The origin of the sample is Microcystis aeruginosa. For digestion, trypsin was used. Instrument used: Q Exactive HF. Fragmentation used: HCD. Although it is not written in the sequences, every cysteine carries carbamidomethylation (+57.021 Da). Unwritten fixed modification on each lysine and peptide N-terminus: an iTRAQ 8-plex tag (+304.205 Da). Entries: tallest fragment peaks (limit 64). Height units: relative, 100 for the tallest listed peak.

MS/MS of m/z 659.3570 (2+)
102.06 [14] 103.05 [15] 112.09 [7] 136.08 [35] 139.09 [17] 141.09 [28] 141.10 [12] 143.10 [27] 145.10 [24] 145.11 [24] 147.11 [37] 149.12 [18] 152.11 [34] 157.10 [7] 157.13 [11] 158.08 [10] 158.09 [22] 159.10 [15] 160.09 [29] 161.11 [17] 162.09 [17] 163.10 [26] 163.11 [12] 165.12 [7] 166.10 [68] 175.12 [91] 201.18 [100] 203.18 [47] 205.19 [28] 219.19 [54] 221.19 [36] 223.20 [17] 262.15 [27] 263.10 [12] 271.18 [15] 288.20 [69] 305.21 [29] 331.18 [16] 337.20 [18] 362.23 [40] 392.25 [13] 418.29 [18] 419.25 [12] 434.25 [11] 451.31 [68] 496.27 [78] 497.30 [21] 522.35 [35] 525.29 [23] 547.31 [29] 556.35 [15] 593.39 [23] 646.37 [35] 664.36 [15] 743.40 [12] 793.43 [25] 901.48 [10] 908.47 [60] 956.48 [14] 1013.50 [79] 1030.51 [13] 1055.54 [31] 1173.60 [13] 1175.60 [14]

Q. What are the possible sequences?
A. GYFATGELR 99%

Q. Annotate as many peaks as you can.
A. 175.12: y1+, 288.20: y2+, 362.23: b1+, 136.08: imm(Y), 793.43: y7+, 525.29: b2+, 158.09: y1-NH3+, 497.30: a2+, 271.18: y2-NH3+, 102.06: imm(E), 956.48: y8+, 1030.51: b7+, 743.40: b4+, 901.48: b6+, 112.09: imm(R-NH3)